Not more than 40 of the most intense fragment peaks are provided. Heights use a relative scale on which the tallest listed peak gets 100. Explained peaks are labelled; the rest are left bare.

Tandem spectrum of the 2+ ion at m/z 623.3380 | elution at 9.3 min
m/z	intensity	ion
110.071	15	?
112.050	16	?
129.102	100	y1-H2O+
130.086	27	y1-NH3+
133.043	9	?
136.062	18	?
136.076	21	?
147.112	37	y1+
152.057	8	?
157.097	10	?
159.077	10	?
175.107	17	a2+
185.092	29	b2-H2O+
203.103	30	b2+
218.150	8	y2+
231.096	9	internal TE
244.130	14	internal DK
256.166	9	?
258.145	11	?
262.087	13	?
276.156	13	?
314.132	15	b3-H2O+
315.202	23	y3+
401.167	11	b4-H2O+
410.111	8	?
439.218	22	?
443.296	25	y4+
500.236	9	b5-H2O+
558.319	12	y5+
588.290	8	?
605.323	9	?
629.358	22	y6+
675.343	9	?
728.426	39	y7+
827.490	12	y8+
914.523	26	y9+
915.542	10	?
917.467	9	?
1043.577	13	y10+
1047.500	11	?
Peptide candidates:
1) TTESVVADKPAK - high, 99%
Mods: none
Formula: C53H92N14O20
Bond coverage: 10 of 11
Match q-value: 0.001
Precursor neutral mass: 1244.661 Da
Cleavage: one end was not made by the enzyme
Order taken from the database: none

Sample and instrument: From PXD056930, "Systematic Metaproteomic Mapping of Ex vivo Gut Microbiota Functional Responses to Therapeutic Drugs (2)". Sample conditions: organism: human gut metagenome; material: feces (ex vivo cultured gut microbiota). The proteins underwent trypsin digestion. Acquisition: HCD on Orbitrap Exploris 480.